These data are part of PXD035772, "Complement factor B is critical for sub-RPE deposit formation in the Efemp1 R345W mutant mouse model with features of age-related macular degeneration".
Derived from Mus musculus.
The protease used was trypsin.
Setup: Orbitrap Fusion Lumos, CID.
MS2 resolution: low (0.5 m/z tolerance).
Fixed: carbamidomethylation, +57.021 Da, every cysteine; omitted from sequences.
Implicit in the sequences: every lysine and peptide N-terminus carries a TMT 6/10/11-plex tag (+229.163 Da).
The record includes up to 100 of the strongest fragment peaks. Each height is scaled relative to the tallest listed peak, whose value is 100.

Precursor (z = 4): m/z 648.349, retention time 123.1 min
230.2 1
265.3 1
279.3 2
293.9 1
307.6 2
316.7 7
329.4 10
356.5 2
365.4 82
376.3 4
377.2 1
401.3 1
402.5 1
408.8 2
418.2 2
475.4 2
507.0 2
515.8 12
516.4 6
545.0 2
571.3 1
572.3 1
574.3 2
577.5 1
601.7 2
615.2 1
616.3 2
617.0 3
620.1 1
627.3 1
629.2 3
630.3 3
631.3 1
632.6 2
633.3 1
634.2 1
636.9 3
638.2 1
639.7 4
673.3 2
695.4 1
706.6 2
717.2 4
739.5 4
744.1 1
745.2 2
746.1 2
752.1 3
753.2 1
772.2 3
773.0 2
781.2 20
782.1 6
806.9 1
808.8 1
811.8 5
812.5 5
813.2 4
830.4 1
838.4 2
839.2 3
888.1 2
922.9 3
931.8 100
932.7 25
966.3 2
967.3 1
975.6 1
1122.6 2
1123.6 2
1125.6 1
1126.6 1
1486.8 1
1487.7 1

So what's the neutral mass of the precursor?
Neutral mass = 4 × (m/z − 1.00728) = 2589.367 Da.

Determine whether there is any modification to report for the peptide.
No, nothing to report.

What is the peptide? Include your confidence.
1. GNRGDSVDQCALIQSIRDK (0.99)

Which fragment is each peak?
279.3: b3++, 365.4: b5++, 376.3: y1+, 377.2: y1+ isotope, 515.8: b8++, 601.7: y8++, 636.9: y9++, 717.2: y10++, 752.1: b12++, 781.2: y11++, 838.4: y12++, 931.8: y14++

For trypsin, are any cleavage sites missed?
The enzyme failed to cut after R3 and R17, giving a count of 2.

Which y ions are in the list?
y1, y8, y9, y10, y11, y12 and y14.